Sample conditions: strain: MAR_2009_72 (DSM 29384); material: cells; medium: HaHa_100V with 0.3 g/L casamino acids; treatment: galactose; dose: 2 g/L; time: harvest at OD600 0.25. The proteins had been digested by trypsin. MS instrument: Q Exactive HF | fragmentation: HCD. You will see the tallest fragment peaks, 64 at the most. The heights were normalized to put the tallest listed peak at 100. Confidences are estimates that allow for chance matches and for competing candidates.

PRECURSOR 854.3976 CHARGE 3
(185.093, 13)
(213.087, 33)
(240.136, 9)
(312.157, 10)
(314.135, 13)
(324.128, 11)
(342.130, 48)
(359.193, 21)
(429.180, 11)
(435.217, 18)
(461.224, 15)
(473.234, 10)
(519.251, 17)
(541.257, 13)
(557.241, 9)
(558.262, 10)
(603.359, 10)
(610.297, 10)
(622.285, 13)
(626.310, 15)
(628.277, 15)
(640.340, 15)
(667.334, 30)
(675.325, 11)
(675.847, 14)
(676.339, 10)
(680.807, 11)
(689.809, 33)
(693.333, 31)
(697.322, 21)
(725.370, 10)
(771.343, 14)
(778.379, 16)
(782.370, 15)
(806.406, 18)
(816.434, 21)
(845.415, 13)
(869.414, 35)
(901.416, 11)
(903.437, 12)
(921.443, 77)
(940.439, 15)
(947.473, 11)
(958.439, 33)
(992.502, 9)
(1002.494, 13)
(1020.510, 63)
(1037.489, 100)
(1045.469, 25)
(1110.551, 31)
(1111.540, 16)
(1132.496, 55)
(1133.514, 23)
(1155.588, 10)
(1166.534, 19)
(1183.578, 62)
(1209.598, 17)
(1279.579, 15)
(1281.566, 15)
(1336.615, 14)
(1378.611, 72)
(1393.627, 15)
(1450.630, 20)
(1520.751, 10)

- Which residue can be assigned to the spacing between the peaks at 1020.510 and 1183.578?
  They sit 163.068 apart, and that matches tyrosine (Y) (residue mass 163.063).

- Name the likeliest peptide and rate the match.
  EGHIGGAAIDVYPDEPASN(deam)GSFQTK
How sure: 98%

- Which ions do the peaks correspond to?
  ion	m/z
int. PD-CO	185.093
int. PD	213.087
b3	324.128
int. PDE	342.130
y3-NH3	359.193
b10^2	461.224
y10^2	519.251
y6	667.334
b8-H2O	675.325
y13-H2O^2	680.807
y13^2	689.809
b8	693.333
y14^2	771.343
y7	782.370
b9	806.406
b10-H2O	903.437
b10	921.443
y9	940.439
b11-H2O	1002.494
b11	1020.510
y10	1037.489
y11	1166.534
b12	1183.578
y12	1281.566
y13	1378.611